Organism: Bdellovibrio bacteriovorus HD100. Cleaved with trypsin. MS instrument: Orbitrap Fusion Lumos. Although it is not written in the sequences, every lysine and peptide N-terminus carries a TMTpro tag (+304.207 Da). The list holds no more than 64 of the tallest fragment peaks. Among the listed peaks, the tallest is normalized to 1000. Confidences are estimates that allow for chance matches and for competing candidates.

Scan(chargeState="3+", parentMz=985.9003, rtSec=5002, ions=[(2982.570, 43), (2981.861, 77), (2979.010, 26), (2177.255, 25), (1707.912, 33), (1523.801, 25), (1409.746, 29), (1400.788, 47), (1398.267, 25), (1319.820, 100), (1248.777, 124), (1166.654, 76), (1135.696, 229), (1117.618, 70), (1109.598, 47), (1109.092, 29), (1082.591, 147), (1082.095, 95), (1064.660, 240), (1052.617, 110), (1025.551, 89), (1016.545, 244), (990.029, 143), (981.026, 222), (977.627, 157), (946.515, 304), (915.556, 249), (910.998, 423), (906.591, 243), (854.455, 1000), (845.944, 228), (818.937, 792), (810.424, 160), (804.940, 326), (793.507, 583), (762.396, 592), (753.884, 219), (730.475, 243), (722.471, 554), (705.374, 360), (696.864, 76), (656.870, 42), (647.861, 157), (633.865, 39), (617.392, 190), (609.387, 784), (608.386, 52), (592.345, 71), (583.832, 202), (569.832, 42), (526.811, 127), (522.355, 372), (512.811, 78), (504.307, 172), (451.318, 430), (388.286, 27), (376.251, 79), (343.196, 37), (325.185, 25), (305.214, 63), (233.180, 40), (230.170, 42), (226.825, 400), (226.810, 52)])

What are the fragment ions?
y(1) +K 451.318; y(2) +A 522.355; y(3) +S 609.387; y(4) +L 722.471; y(5) +A 793.507; y(6) +L 906.591; y(7) +A 977.627; y(8) +S 1064.660; y(9) +A 1135.696; y(10) +L 1248.777; y(11) +A 1319.820; b(1) +A 376.251; b(2) +Q 504.307; b(3) +L 617.392; b(4) +I 730.475; b(6) +GQ 915.556; b(7) +H 1052.617; b(7)^2+ 526.811; b(8) +N 1166.654; b(8)^2+ 583.832; b(9)^2+ +Q 647.861; b(10) +D 1409.746; b(10)^2+ 705.374; b(11)^2+ +N 762.396; b(12)^2+ +L 818.937; b(13) +A 1707.912; b(13)^2+ 854.455; b(14)^2+ +L 910.998; b(15)^2+ +A 946.515; b(16)^2+ +S 990.029; b(17)^2+ +A 1025.551; b(18)^2+ +L 1082.095; b(19)^2+ +A 1117.618; b(10)-17^2+ 696.864; b(11)-17^2+ 753.884; b(12)-17^2+ 810.424; b(13)-17^2+ 845.944; b(16)-18^2+ 981.026; b(17)-18^2+ 1016.545; b(19)-17^2+ 1109.092; internal ALAS 343.196; whole tag 305.214; b(18)^2+ iso1 1082.591; b(19)-17^2+ iso1 1109.598

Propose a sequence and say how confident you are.
#1 AQLIGQHNQDNLALASALALSAK [99%]

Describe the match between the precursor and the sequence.
The mass error is -0.3 ppm, as the calculated m/z is 985.9006.

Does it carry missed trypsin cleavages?
Zero missed sites.